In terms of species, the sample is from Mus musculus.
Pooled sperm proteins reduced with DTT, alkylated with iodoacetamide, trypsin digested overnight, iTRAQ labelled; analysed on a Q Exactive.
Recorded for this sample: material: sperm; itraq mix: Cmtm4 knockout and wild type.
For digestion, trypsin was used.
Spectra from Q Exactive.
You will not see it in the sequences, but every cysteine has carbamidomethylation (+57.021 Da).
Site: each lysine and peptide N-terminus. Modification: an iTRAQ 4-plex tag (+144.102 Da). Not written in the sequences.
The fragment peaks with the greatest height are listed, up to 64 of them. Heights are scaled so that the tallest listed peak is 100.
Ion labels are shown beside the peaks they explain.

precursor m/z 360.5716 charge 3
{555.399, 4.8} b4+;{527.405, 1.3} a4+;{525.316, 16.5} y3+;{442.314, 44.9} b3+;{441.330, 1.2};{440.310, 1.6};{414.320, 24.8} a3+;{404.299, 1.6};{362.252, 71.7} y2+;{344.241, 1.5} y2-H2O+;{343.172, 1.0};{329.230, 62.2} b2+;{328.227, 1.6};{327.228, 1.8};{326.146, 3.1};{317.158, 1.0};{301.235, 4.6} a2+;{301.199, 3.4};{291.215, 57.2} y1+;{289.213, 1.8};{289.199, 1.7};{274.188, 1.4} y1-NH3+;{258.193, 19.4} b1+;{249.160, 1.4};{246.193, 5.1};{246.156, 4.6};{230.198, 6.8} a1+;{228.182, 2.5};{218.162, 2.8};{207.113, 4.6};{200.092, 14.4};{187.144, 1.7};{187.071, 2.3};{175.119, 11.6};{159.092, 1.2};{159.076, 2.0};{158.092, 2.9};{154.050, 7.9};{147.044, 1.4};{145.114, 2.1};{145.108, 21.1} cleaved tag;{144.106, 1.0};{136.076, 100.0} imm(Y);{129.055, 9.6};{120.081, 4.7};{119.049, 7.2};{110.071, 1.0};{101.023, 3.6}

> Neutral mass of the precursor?
Applying (m/z − 1.00728) × 3 yields 1078.693 Da.

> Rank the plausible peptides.
LAILYAK (confident, 99%)

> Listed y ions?
y1, y2 and y3.